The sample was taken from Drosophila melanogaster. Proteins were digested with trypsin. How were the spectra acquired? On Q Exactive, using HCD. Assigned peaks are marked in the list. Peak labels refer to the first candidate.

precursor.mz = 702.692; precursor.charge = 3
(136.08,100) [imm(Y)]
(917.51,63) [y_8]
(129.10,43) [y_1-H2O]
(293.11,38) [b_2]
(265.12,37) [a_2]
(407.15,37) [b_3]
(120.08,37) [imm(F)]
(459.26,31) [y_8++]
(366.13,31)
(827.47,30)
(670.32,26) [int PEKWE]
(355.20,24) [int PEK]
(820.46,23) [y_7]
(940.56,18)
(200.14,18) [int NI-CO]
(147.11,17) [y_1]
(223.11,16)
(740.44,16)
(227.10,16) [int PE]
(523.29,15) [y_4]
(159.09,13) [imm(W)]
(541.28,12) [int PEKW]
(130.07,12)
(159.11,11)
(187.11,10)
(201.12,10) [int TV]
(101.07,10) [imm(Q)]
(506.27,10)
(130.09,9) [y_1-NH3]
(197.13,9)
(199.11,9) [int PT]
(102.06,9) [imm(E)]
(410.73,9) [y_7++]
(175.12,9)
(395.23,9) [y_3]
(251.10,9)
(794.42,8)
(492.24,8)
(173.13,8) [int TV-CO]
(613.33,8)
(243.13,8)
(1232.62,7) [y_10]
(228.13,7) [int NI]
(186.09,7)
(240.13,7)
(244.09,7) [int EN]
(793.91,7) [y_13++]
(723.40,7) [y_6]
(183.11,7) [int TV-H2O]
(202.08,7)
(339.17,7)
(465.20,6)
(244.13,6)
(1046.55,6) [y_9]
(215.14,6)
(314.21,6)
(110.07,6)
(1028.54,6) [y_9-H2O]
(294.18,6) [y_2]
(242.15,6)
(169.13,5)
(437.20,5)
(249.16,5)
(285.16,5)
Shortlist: {"YENIPEKWEPPTVQTFK": "99%"}
Modified residues: none | Molecular formula: C99H144N22O29 | Matched intensity: 70% | Backbone bonds with an ion: 12 of 16 | Protein match: Eukaryotic translation initiation factor 3 subunit B (eIF3b, Q0E940) | Neutral mass: 2105.054 Da